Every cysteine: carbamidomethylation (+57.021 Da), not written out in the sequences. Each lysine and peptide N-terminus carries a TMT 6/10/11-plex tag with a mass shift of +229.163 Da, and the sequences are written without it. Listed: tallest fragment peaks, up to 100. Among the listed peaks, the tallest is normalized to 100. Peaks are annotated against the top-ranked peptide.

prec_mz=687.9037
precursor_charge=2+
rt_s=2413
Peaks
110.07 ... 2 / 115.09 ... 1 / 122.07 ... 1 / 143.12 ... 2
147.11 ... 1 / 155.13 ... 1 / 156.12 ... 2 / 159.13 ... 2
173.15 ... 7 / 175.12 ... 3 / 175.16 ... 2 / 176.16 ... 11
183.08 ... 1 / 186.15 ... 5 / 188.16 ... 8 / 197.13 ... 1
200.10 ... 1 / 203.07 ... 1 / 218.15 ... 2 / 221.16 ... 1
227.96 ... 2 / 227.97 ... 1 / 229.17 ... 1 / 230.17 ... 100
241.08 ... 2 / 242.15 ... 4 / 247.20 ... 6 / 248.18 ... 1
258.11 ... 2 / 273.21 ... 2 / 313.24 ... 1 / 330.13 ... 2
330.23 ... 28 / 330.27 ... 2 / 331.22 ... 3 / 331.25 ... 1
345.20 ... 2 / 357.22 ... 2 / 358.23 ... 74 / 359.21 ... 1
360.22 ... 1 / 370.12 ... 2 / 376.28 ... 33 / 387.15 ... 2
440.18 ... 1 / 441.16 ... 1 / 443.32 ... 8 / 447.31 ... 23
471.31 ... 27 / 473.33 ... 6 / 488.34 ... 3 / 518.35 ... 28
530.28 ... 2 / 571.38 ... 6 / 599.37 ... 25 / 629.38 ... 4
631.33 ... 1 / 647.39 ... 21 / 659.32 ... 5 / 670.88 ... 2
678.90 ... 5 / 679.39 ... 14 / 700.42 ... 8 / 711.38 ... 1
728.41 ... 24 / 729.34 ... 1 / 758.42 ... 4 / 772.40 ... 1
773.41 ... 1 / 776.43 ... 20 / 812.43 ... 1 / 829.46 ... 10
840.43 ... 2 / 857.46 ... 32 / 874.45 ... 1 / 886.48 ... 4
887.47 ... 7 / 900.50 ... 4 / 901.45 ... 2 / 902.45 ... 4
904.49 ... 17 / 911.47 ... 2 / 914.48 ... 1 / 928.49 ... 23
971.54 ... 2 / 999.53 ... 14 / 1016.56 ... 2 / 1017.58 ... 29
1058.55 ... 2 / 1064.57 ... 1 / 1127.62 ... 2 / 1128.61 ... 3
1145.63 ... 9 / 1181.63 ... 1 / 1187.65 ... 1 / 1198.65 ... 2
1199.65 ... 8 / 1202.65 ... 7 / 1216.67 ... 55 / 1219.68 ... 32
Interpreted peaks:
376.28 → y(1)
447.31 → y(2)
518.35 → y(3)
647.39 → y(4)
776.43 → y(5)
904.49 → y(6)
1017.58 → y(7)
358.23 → b(1)
471.31 → b(2)
599.37 → b(3)
728.41 → b(4)
857.46 → b(5)
928.49 → b(6)
999.53 → b(7)
629.38 → y(4)-H2O
758.42 → y(5)-H2O
886.48 → y(6)-H2O
887.47 → y(6)-NH3
711.38 → b(4)-NH3
840.43 → b(5)-NH3
911.47 → b(6)-NH3
330.23 → a(1)
443.32 → a(2)
571.38 → a(3)
700.42 → a(4)
829.46 → a(5)
900.50 → a(6)
971.54 → a(7)
678.90 → precursor-H2O²⁺
679.39 → precursor-NH3²⁺
242.15 → internal LQ
258.11 → internal QE
330.13 → internal EEA
387.15 → internal QEE
230.17 → tag ion
Likeliest peptide: QLQEEAAK
Estimated confidence: 0.99
Modifications: only the fixed ones
Calculated mass: 1373.7920 Da
Intensity explained: 71%
Bond coverage: 7 of 7
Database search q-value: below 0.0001
Organism: Drosophila melanogaster
Precursor neutral mass: 1373.793 Da
Order taken from the database: none

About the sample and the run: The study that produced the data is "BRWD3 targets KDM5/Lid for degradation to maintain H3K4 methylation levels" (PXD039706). Sampled organism(s): Drosophila melanogaster. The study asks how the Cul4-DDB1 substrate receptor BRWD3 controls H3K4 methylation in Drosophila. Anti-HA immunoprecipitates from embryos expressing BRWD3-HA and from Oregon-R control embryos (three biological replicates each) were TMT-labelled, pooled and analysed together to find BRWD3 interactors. The sample: material: embryos; time: 18-24 h after egg laying; extract: anti-HA immunoprecipitation; mixed conditions: BRWD3-HA IP and Oregon-R control IP, 3 replicates each. Cleaved with trypsin. Spectra were acquired by HCD fragmentation; the instrument was Orbitrap Fusion.